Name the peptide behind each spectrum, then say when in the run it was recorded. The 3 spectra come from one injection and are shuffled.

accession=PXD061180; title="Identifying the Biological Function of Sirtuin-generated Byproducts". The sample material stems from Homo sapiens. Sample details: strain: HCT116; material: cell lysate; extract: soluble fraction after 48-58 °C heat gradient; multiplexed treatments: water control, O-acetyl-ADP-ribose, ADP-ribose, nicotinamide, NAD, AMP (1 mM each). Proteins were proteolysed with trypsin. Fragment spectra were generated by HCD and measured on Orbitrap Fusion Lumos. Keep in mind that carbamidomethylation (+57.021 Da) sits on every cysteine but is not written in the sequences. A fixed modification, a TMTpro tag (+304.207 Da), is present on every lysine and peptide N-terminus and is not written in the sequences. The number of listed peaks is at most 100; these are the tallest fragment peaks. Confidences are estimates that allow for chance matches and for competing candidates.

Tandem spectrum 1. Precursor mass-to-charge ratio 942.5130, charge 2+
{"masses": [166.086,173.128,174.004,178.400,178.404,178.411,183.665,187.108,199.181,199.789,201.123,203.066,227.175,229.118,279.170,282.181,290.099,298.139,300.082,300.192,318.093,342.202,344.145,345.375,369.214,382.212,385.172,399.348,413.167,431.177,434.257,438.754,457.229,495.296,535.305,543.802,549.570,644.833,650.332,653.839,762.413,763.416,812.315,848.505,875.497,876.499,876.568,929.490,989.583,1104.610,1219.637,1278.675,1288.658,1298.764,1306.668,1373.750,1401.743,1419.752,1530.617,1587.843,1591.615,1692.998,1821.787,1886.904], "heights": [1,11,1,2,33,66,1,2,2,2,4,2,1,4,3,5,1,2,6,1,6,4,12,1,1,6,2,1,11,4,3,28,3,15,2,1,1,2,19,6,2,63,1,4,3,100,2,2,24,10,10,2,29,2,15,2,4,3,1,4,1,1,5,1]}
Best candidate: ETDLLLDDSLVSIF (99%)
Annotation:
ion	m/z
y1	166.086
int(SL-CO)	173.128
int(VS)	187.108
int(LL-CO)	199.181
int(SL)	201.123
int(DS)	203.066
int(LL)	227.175
int(DL)	229.118
y2	279.170
int(SLV-H2O)	282.181
int(DDS-H2O)	300.082
int(SLV)	300.192
int(DDS)	318.093
int(DLL)	342.202
int(LDD)	344.145
int(LDDS)	431.177
b1	434.257
int(LLDD)	457.229
b2	535.305
b3	650.332
b4	763.416
a5	848.505
b5	876.499
b6	989.583
b7	1104.610
b8	1219.637
a9	1278.675
b9-H2O	1288.658
b9	1306.668
b10-H2O	1401.743
b10	1419.752
b12-H2O	1587.843
Retention time: 85.1 min

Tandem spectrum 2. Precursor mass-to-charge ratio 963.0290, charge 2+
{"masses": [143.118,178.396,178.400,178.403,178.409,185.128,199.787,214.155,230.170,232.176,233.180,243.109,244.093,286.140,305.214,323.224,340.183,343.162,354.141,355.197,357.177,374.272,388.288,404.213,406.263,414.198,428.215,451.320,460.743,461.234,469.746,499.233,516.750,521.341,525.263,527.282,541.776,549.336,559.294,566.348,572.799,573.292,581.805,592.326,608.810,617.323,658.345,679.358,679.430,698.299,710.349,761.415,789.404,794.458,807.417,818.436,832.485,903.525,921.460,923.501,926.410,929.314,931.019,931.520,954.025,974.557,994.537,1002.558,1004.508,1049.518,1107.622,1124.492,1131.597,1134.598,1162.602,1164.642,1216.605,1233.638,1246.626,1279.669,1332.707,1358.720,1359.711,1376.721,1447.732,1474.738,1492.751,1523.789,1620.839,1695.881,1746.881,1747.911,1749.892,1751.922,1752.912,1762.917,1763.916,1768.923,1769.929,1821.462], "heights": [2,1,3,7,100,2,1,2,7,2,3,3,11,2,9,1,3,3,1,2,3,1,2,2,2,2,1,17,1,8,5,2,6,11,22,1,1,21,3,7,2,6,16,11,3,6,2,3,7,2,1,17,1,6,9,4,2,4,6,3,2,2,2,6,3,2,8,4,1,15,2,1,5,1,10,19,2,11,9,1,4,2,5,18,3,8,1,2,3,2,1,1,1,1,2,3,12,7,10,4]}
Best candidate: PFPDGLAEDIDK (99%)
Annotation:
ion	m/z
int(DGL)	286.140
whole tag	305.214
int(DGLA)	357.177
a1	374.272
y1	451.320
a2	521.341
b2	549.336
y2	566.348
y3	679.430
b4	761.415
y4	794.458
b5	818.436
a6	903.525
y5	923.501
b6	931.520
prec-H2O++	954.025
a7	974.557
y6	994.537
b7	1002.558
y7	1107.622
b8	1131.597
y8	1164.642
b9	1246.626
y9	1279.669
y10-H2O	1358.720
b10	1359.711
y10	1376.721
b11	1474.738
y11	1523.789
Retention time: 67.1 min

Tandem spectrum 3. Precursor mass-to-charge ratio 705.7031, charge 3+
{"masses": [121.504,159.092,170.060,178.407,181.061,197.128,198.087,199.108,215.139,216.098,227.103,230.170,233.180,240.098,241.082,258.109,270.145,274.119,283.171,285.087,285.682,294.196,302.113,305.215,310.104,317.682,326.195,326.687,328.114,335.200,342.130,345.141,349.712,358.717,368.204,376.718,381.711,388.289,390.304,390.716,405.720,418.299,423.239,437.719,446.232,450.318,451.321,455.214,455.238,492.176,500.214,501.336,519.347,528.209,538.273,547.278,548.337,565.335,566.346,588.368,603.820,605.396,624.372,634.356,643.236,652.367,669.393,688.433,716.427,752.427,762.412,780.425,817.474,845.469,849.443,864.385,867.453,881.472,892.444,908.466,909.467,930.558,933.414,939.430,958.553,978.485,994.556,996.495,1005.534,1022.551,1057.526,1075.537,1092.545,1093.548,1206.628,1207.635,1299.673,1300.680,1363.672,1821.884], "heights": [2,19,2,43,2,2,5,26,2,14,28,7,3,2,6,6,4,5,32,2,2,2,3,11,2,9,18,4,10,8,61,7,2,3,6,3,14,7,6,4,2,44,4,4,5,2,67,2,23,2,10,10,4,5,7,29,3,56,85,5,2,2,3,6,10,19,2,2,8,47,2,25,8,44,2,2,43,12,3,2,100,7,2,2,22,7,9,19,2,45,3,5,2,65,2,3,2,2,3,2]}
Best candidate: LM[+15.9949]SQELPEDWDK (99%)
Annotation:
ion	m/z
immonium W	159.092
int(SQ-H2O)	198.087
int(PE-CO)	199.108
int(SQ)	216.098
int(PE)	227.103
int(QE-H2O)	240.098
int(QE)	258.109
int(DW-CO)	274.119
int(DW)	302.113
whole tag	305.215
int(PED)	342.130
int(SQE)	345.141
y3-NH3++	368.204
y3++	376.718
a1	390.304
b1	418.299
y1	451.321
int(LPED)	455.214
int(M[+15.9949]SQE)	492.176
b2-CH4SO	501.336
int(PEDW)	528.209
y6-H2O++	538.273
y6++	547.278
y2-H2O	548.337
b2	565.335
y2	566.346
b3-CH4SO	588.368
y7++	603.820
a3	624.372
b3-H2O	634.356
int(PEDWD)	643.236
b3	652.367
b4-CH4SO	716.427
y3	752.427
b4-H2O	762.412
b4	780.425
b5-CH4SO	845.469
y4-H2O	849.443
y4	867.453
a5	881.472
b5-NH3	892.444
b5	909.467
b6-CH4SO	958.553
y5-H2O	978.485
a6	994.556
y5	996.495
b6-NH3	1005.534
b6	1022.551
y6-H2O	1075.537
y6	1093.548
y7	1206.628
y7 13C	1207.635
b9-CH4SO	1299.673
b9-CH4SO 13C	1300.680
b9	1363.672
Retention time: 47.0 min